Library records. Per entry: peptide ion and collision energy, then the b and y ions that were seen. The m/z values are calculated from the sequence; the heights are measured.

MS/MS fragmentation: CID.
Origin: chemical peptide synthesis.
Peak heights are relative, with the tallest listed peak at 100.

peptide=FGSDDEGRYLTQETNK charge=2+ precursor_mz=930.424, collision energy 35
261.156 2 y2
362.203 25 y3
407.156 7 b4
432.678 1 b8^2+
491.246 20 y4
514.209 1 b9^2+
522.183 19 b5
570.751 3 b10^2+
576.804 2 y9^2+
605.315 12 y10^2+
619.305 18 y5
621.275 3 b11^2+
651.226 3 b6
669.836 70 y11^2+
685.305 7 b12^2+
708.247 1 b7
720.352 53 y6
727.350 87 y12^2+
749.826 10 b13^2+
784.863 12 y13^2+
800.350 9 b14^2+
828.379 24 y14^2+
833.436 17 y7
857.371 23 b15^2+
864.348 33 b8
996.500 22 y8
1027.412 27 b9
1140.496 100 b10
1152.601 4 y9
1209.622 43 y10
1241.543 46 b11
1338.665 39 y11
1369.602 60 b12
1453.692 6 y12
1498.645 76 b13
1568.719 2 y13
1599.692 29 b14
1713.735 14 b15

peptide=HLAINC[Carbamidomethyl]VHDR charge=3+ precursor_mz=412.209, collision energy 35
175.119 16 y1
214.106 13 y3^2+
251.150 58 b2
263.640 5 y4^2+
275.161 16 b5^2+
290.146 17 y2
322.187 9 b3
343.656 12 y5^2+
355.176 25 b6^2+
400.677 29 y6^2+
427.205 100 y3
435.271 14 b4
457.219 15 y7^2+
473.240 9 b8^2+
492.738 99 y8^2+
526.273 26 y4
530.753 17 b9^2+
549.314 86 b5
686.304 10 y5
709.345 22 b6
800.347 11 y6
808.413 6 b7
913.431 2 y7

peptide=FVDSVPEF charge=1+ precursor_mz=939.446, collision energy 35
362.171 9 b3
392.182 100 y3
449.203 12 b4
491.250 3 y4
548.271 75 b5
578.282 1 y5
645.324 1 b6
693.309 2 y6
774.367 12 b7
792.377 8 y7

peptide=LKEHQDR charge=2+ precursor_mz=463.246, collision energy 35
175.119 18 y1
242.186 20 b2
278.135 2 y4^2+
290.146 4 y2
342.657 4 y5^2+
371.229 20 b3
406.704 40 y6^2+
418.204 13 y3
508.288 7 b4
555.263 44 y4
636.346 2 b5
684.306 100 y5
751.373 27 b6
812.401 7 y6

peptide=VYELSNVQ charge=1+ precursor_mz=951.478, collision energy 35
392.182 1 b3
447.220 4 y4
505.266 2 b4
560.304 5 y5
592.298 1 b5
689.346 15 y6
706.341 11 b6
805.409 100 b7

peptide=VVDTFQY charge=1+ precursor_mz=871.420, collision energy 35
310.140 11 y2
415.219 25 b4
457.208 37 y3
562.287 54 b5
673.283 16 y5
690.346 100 b6

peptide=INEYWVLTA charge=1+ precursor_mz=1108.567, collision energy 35
520.240 2 b4
589.334 5 y5
706.320 17 b5
752.398 2 y6
805.388 94 b6
881.440 2 y7
918.472 100 b7
995.483 2 y8
1019.520 57 b8

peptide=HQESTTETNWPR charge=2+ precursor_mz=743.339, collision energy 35
266.125 22 b2
272.172 14 y2
395.167 11 b3
458.251 13 y3
482.199 4 b4
572.294 12 y4
583.247 3 b5
607.757 2 b10^2+
610.781 2 y10^2+
656.284 6 b11^2+
673.342 35 y5
674.810 30 y11^2+
684.295 5 b6
802.384 18 y6
813.337 11 b7
903.432 21 y7
914.385 3 b8
1004.480 15 y8
1028.428 5 b9
1091.512 53 y9
1214.507 15 b10
1220.554 100 y10
1311.560 1 b11
1348.613 18 y11

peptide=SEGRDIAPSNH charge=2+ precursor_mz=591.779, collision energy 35
217.082 3 b2
270.120 8 y2
365.180 2 b7^2+
430.204 3 b4
454.204 76 y4
455.230 13 y8^2+
483.741 54 y9^2+
514.244 4 b10^2+
525.242 17 y5
545.231 10 b5
548.263 5 y10^2+
638.326 4 y6
658.315 22 b6
729.353 100 b7
753.353 3 y7
826.405 3 b8
913.437 9 b9
966.475 2 y9
1027.480 41 b10

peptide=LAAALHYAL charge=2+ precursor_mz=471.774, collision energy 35
185.128 35 b2
203.139 3 y2
252.134 2 y4^2+
256.166 13 b3
327.203 12 b4
344.195 1 y6^2+
366.202 6 y3
370.708 10 b7^2+
379.713 9 y7^2+
406.227 71 b8^2+
415.232 11 y8^2+
440.287 13 b5
503.261 11 y4
577.346 9 b6
616.345 22 y5
687.382 25 y6
740.409 11 b7
758.420 100 y7
811.446 72 b8
829.457 12 y8

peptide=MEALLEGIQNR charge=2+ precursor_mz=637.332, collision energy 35
261.090 30 b2
289.162 11 y2
332.127 38 b3
415.230 8 y7^2+
417.220 67 y3
445.212 23 b4
471.772 5 y8^2+
507.291 18 y9^2+
530.305 31 y4
558.296 49 b5
571.812 10 y10^2+
587.326 100 y5
687.338 62 b6
716.369 87 y6
744.360 15 b7
829.453 74 y7
857.444 38 b8
942.537 25 y8
985.502 18 b9
1013.574 69 y9
1099.545 7 b10

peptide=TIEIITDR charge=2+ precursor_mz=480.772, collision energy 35
175.119 6 y1
215.139 31 b2
252.642 1 y4^2+
290.146 5 y2
344.182 17 b3
373.706 4 y6^2+
391.194 27 y3
430.248 2 y7^2+
457.266 18 b4
504.278 29 y4
570.350 8 b5
617.362 23 y5
671.397 3 b6
746.404 100 y6
786.424 1 b7

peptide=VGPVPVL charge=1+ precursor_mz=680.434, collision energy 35
231.170 6 y2
254.150 4 b3
328.223 83 y3
353.218 17 b4
427.292 100 y4
450.271 14 b5
524.344 16 y5
549.340 45 b6
581.366 3 y6